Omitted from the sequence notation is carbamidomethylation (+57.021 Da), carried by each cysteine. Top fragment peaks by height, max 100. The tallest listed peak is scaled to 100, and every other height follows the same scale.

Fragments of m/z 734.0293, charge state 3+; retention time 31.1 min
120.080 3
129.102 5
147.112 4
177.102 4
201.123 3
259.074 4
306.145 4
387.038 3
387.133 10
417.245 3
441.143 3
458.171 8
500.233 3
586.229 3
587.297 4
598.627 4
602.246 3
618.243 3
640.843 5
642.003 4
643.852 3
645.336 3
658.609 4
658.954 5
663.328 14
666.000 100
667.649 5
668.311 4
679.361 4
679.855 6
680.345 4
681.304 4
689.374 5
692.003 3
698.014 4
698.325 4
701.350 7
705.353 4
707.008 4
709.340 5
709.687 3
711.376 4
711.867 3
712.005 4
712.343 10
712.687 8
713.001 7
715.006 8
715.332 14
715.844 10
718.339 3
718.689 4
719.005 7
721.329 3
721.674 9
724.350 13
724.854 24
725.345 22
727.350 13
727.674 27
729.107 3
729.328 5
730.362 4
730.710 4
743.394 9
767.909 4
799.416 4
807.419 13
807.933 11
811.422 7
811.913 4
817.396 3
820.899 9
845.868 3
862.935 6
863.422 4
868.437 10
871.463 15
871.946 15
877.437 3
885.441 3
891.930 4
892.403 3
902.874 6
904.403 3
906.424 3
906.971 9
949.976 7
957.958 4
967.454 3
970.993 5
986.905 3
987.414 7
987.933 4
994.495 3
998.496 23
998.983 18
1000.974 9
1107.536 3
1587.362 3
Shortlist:
#1 GFPYNSDLSIHEKIHTGER, probability 90%
Modifications: none | Formula: C97H146N28O31 | Calculated monoisotopic mass: 2199.0709 Da | Explained intensity: 22% | Neutral mass: 2199.066 Da | Residues whose order the peaks leave open: G1-F2, D7-R19
Peak labels:
767.909  y13^2+
811.422  y14^2+
868.437  y15^2+
949.976  y16^2+
998.496  y17^2+
666.000  y17^3+
645.336  y11-NH3^2+
177.102  a2
120.080  F immonium

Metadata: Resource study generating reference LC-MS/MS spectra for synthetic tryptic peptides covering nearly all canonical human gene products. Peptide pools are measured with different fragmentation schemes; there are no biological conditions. Recorded for this sample: run type: standard. The fragments were produced by HCD. The peptides are synthetic standards.